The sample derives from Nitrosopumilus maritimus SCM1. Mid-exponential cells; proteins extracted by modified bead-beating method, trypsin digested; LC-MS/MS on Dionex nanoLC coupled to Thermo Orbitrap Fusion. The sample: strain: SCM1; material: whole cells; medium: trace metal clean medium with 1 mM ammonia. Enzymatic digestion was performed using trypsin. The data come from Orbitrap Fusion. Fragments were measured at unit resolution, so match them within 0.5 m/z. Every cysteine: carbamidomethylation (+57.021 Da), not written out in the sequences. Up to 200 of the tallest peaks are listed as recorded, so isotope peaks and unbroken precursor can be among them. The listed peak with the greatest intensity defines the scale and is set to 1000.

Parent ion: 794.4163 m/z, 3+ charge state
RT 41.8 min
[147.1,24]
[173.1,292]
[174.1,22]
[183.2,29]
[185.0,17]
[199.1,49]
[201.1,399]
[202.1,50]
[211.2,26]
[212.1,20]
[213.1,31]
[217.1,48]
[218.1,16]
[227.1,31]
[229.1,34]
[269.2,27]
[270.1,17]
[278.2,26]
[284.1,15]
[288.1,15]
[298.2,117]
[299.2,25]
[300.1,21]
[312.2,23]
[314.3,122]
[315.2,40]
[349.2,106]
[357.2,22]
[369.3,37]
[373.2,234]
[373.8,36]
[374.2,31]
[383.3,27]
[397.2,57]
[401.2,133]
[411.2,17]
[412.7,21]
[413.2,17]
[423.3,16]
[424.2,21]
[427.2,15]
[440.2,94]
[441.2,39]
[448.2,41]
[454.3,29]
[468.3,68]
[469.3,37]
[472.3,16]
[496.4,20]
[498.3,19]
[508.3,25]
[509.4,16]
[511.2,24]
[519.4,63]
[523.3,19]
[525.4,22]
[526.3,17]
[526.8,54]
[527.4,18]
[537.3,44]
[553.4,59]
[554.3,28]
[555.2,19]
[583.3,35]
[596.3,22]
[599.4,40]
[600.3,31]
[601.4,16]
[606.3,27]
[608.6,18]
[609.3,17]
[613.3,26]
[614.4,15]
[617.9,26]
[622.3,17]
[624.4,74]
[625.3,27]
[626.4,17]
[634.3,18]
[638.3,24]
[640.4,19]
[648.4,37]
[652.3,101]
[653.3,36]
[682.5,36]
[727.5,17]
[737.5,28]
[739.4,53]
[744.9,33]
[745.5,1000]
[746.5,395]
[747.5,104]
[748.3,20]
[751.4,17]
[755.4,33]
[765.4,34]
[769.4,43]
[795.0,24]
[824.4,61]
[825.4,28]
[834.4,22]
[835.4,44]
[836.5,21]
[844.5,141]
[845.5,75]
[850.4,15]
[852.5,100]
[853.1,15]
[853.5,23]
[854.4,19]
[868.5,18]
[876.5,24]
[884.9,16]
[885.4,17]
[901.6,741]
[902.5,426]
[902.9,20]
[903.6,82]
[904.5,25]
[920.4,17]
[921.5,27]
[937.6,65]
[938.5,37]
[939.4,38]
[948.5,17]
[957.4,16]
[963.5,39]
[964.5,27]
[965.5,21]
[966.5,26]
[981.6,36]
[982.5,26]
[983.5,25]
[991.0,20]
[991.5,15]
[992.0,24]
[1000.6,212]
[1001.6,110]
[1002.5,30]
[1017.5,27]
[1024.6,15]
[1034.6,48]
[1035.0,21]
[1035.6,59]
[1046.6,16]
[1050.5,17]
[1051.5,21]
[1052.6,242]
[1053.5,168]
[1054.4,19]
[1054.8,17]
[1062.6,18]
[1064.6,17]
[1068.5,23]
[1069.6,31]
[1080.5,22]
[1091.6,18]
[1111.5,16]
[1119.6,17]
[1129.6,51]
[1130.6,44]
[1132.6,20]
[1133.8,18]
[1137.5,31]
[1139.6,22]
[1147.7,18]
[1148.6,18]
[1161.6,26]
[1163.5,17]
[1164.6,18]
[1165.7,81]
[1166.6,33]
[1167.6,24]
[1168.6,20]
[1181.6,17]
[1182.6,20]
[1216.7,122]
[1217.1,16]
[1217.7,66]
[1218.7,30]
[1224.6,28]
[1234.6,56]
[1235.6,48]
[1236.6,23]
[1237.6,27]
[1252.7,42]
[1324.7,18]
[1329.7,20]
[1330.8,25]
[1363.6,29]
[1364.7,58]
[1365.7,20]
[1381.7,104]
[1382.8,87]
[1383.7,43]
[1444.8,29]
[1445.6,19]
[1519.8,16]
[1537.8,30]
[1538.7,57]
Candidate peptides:
1. TVISPDPNLDLSEVGVPEAVAMK: very high
PTMs: none | Theoretical neutral mass: 2380.2196 Da | Mass error: +3.1 ppm | Backbone bonds with an ion: 17 of 22 | Species: Nitrosopumilus maritimus | Order not fixed by the main ion series: T1-V2, P5-L9
Fragment annotation: 147.1: y1, 173.1: a2, 183.2: b2-H2O, 201.1: b2, 278.2: y2, 314.3: b3, 349.2: y3, 373.2: y7++ or a4, 383.3: b4-H2O, 401.2: b4, 448.2: y4, 519.4: y5, 648.4: y6, 745.5: y7, 746.5: y7 M+1, 844.5: y8, 845.5: y8 M+1, 901.6: y9, 902.5: y9 M+1, 937.6: b9, 938.5: b9 M+1, 991.0: y19++, 1000.6: y10, 1001.6: y10 M+1, 1035.6: b10-NH3, 1052.6: b10, 1053.5: b10 M+1, 1129.6: y11, 1130.6: y11 M+1, 1165.7: b11, 1166.6: b11 M+1, 1216.7: y12, 1252.7: b12, 1329.7: y13, 1381.7: b13, 1382.8: b13 M+1, 1444.8: y14, 1445.6: y14 M+1, 1537.8: b15